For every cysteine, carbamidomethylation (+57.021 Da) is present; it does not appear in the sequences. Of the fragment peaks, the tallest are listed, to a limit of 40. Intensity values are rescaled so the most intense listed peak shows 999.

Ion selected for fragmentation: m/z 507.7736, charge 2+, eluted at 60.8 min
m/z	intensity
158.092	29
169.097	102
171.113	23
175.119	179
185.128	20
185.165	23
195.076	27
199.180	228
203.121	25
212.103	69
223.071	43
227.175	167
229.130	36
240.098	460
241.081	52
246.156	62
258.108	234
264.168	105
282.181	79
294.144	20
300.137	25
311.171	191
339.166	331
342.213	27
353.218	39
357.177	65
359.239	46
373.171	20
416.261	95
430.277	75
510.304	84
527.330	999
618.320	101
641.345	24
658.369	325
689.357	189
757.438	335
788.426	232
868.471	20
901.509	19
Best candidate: EQVMPAIAR [99%]
Modifications: none; Monoisotopic mass: 1013.5328 Da; Precursor mass error: -0.2 ppm; Bond coverage: 7 of 8; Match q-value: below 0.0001; Organism: Ruegeria pomeroyi; Neutral mass: 1013.533 Da; Stretches of unproven order: E1-Q2
Identified fragments: y1-NH3 = 158.092; internal-PA = 169.097; y1 = 175.119; internal-AI = 185.128; y2-NH3 = 229.130; b2-H2O = 240.098; b2-NH3 = 241.081; y2 = 246.156; b2 = 258.108; y5²⁺ = 264.168; internal-PAI = 282.181; internal-MPA = 300.137; b3-H2O = 339.166; y3-NH3 = 342.213; internal-PAIA = 353.218; b3 = 357.177; y3 = 359.239; y4 = 430.277; y5-NH3 = 510.304; y5 = 527.330; y6-NH3 = 641.345; y6 = 658.369; y7 = 757.438; y8-NH3 = 868.471
Further peaks fit a co-eluting peptide: LLVASDVAAR (2+), giving b2 = 227.175; y4 = 416.261; y6 = 618.320; y7 = 689.357; y8 = 788.426; y9 = 901.509

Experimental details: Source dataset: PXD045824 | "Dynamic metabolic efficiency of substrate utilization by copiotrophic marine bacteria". The study's record names Alteromonas macleodii and Ruegeria pomeroyi DSS-3. Experimental condition: strain: DSS-3; material: cells; medium: glucose + acetate. The protease used was trypsin. The experiment used Orbitrap Fusion as its mass spectrometer.